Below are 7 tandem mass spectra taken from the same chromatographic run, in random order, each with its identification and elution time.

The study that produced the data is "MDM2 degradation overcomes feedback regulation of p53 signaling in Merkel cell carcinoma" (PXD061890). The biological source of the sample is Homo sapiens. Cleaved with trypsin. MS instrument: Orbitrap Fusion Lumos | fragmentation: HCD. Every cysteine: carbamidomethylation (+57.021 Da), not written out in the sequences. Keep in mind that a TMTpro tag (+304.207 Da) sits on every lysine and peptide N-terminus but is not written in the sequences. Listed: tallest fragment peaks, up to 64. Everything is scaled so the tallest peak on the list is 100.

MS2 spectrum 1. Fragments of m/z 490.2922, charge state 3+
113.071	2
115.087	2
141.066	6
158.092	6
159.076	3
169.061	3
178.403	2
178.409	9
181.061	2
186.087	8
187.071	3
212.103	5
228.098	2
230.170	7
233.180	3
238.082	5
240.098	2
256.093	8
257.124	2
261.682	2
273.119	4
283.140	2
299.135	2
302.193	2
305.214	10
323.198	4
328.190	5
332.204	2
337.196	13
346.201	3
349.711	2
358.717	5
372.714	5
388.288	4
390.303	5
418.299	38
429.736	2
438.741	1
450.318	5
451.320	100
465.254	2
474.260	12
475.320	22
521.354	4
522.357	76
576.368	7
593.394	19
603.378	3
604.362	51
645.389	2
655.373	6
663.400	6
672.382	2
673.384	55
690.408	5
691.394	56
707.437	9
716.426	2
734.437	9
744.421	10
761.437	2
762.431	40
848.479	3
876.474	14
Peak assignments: {"451.320": "y1", "522.357": "y2", "261.682": "y2 2+", "593.394": "y3", "707.437": "y4", "418.299": "b1", "475.320": "b2", "604.362": "b3", "691.394": "b4", "762.431": "b5", "876.474": "b6", "690.408": "y4-NH3", "848.479": "y6-NH3", "673.384": "b4-H2O", "744.421": "b5-H2O", "390.303": "a1", "576.368": "a3", "663.400": "a4", "734.437": "a5", "141.066": "internal SA-H2O", "158.092": "internal AN-CO", "159.076": "internal SA", "169.061": "internal GE-H2O", "186.087": "internal AN", "187.071": "internal GE", "257.124": "internal ANA", "273.119": "internal SAN", "305.214": "cleaved tag"}
Candidates, best first:
1) LGESANAAK (0.99)
RT (min): 11.6

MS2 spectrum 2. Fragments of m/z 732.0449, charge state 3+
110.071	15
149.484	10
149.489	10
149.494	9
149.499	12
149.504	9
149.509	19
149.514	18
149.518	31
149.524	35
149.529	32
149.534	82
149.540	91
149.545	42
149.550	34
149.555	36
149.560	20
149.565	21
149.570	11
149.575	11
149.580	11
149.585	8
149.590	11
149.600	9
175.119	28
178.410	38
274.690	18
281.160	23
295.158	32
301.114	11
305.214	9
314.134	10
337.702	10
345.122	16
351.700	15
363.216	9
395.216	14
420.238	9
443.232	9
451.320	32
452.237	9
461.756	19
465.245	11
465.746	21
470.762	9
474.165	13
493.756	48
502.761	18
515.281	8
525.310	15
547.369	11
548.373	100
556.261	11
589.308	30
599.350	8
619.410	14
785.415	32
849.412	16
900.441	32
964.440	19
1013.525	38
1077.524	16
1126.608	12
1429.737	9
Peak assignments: {"175.119": "y1", "849.412": "y7", "964.440": "y8", "1077.524": "y9", "589.308": "b2", "295.158": "b2 2+", "351.700": "b3 2+", "395.216": "b4 2+", "452.237": "b5 2+", "502.761": "b6 2+", "599.350": "y5-CH4SO", "785.415": "y7-CH4SO", "900.441": "y8-CH4SO", "1013.525": "y9-CH4SO", "1126.608": "y10-CH4SO", "525.310": "b2-CH4SO", "443.232": "b5-H2O 2+", "493.756": "b6-H2O 2+", "110.071": "imm H", "305.214": "cleaved tag"}
Candidates, best first:
1) M[+15.9949]HLSNTLLDGEM[+15.9949]IIDR (0.99)
RT (min): 40.4

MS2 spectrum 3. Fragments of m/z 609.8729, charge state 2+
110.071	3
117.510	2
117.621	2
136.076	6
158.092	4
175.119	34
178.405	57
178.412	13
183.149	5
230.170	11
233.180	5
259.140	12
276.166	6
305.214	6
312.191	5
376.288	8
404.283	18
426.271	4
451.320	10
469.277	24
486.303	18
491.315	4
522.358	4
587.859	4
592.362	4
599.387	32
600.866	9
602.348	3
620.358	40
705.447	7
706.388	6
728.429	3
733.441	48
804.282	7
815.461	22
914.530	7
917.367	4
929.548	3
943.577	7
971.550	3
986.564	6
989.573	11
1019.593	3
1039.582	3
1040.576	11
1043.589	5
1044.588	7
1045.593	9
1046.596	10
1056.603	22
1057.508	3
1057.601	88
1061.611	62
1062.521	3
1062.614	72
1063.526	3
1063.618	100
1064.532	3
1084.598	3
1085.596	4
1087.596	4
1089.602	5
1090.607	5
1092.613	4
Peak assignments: {"175.119": "y1", "276.166": "y2", "486.303": "y4", "599.387": "y5", "728.429": "y6", "815.461": "y7", "404.283": "b1", "491.315": "b2", "620.358": "b3", "733.441": "b4", "943.577": "b6", "158.092": "y1-NH3", "259.140": "y2-NH3", "469.277": "y4-NH3", "602.348": "b3-H2O", "376.288": "a1", "592.362": "a3", "705.447": "a4", "600.866": "precursor-H2O 2+", "312.191": "internal PLT", "305.214": "cleaved tag"}
Candidates, best first:
1) VSEIPLTR (0.99)
RT (min): 25.6

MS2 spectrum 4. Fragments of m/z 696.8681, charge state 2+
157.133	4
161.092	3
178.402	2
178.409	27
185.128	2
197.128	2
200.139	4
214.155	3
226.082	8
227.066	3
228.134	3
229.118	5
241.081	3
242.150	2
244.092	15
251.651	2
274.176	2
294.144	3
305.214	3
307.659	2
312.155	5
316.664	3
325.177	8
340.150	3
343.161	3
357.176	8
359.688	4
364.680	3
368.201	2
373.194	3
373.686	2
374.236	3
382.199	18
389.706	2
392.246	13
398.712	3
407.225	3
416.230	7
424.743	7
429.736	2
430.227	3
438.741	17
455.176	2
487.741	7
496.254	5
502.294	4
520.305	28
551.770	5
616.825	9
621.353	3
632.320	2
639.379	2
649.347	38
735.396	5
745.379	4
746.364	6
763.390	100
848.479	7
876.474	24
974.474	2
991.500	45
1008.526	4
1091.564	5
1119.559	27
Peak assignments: {"161.092": "y2", "274.176": "y3", "392.246": "b1", "520.305": "b2", "649.347": "b3", "763.390": "b4", "876.474": "b5", "991.500": "b6", "1119.559": "b7", "502.294": "b2-H2O", "632.320": "b3-NH3", "745.379": "b4-H2O", "746.364": "b4-NH3", "974.474": "b6-NH3", "621.353": "a3", "735.396": "a4", "848.479": "a5", "1091.564": "a7", "157.133": "internal LA-CO", "185.128": "internal LA", "200.139": "internal NI-CO", "214.155": "internal QL-CO", "226.082": "internal EN-H2O", "228.134": "internal NI", "229.118": "internal ID", "242.150": "internal QL", "244.092": "internal EN", "343.161": "internal NID", "357.176": "internal ENI", "305.214": "cleaved tag"}
Candidates, best first:
1) SQENIDQLAA (0.99)
RT (min): 19.5

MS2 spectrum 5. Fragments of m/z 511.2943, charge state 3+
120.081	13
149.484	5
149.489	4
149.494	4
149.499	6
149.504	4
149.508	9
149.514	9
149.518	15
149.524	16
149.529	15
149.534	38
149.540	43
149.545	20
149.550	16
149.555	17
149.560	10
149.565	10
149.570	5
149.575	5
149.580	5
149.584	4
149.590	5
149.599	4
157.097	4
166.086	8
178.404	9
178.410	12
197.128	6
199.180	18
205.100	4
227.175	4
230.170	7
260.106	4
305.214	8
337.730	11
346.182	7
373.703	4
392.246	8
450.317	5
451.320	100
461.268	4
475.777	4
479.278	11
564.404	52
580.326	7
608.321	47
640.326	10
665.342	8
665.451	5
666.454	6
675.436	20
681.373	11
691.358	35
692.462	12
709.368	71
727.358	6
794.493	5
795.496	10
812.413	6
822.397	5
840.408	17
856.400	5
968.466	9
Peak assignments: {"451.320": "y1", "564.404": "y2", "692.462": "y3", "392.246": "b1", "479.278": "b2", "608.321": "b3", "709.368": "b4", "840.408": "b5", "968.466": "b6", "675.436": "y3-NH3", "461.268": "b2-H2O", "691.358": "b4-H2O", "822.397": "b5-H2O", "580.326": "a3", "681.373": "a4", "812.413": "a5", "260.106": "internal MQ", "305.214": "cleaved tag"}
Candidates, best first:
1) SSETMQLK (0.99)
RT (min): 16.6

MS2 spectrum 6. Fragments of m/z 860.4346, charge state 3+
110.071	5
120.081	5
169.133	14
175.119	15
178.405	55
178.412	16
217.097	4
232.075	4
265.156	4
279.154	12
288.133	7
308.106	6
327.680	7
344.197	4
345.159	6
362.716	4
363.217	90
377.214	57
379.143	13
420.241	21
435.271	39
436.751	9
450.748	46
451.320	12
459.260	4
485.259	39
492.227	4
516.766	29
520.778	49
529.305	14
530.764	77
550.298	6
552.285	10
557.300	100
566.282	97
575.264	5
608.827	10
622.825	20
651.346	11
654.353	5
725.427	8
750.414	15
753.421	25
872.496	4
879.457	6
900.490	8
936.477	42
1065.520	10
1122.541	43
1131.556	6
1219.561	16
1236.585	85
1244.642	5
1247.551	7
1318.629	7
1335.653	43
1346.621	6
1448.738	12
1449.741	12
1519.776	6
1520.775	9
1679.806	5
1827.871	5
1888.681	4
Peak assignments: {"175.119": "y1", "435.271": "y3", "550.298": "y4", "651.346": "y5", "750.414": "y6", "879.457": "y7", "936.477": "y8", "1065.520": "y9", "1122.541": "y10", "1236.585": "y11", "1335.653": "y12", "1448.738": "y13", "1519.776": "y14", "1679.806": "y15", "420.241": "b1", "557.300": "b2", "279.154": "b2 2+", "654.353": "b3", "327.680": "b3 2+", "753.421": "b4", "377.214": "b4 2+", "900.490": "b5", "450.748": "b5 2+", "530.764": "b6 2+", "1131.556": "b7", "566.282": "b7 2+", "1244.642": "b8", "622.825": "b8 2+", "1219.561": "y11-NH3", "1318.629": "y12-NH3", "529.305": "a2", "725.427": "a4", "872.496": "a5", "232.075": "internal CA", "308.106": "internal FC", "344.197": "internal PVF", "345.159": "internal CAL", "379.143": "internal FCA", "492.227": "internal FCAL", "575.264": "internal PVFCA", "110.071": "imm H", "120.081": "imm F", "1449.741": "y13 isotope", "1520.775": "y14 isotope"}
Candidates, best first:
1) DHPVFCALVNGEGEVTDFLR (0.99)
RT (min): 77.2

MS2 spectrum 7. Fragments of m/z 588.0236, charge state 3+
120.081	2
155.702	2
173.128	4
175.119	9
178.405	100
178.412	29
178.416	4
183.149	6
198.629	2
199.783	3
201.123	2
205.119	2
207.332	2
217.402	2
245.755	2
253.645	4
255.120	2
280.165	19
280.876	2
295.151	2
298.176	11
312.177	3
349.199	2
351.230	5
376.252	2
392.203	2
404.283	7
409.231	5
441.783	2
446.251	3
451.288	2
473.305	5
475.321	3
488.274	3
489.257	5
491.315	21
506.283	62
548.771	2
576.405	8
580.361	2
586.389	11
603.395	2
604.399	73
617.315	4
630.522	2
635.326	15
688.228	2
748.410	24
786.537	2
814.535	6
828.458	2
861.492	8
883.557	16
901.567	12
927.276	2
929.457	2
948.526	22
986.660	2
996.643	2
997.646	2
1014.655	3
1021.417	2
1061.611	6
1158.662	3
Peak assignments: {"175.119": "y1", "312.177": "y2", "409.231": "y3", "205.119": "y3 2+", "506.283": "y4", "253.645": "y4 2+", "635.326": "y5", "748.410": "y6", "861.492": "y7", "948.526": "y8", "1061.611": "y9", "1158.662": "y10", "404.283": "b1", "491.315": "b2", "604.399": "b3", "814.535": "b5", "901.567": "b6", "1014.655": "b7", "295.151": "y2-NH3", "392.203": "y3-NH3", "488.274": "y4-H2O", "489.257": "y4-NH3", "617.315": "y5-H2O", "473.305": "b2-H2O", "586.389": "b3-H2O", "883.557": "b6-H2O", "996.643": "b7-H2O", "576.405": "a3", "786.537": "a5", "986.660": "a7", "173.128": "internal SI-CO", "201.123": "internal SI", "280.165": "internal SIP-H2O", "298.176": "internal SIP", "997.646": "b7-H2O isotope"}
Candidates, best first:
1) VSIPLSILEPPHR (0.99)
RT (min): 73.2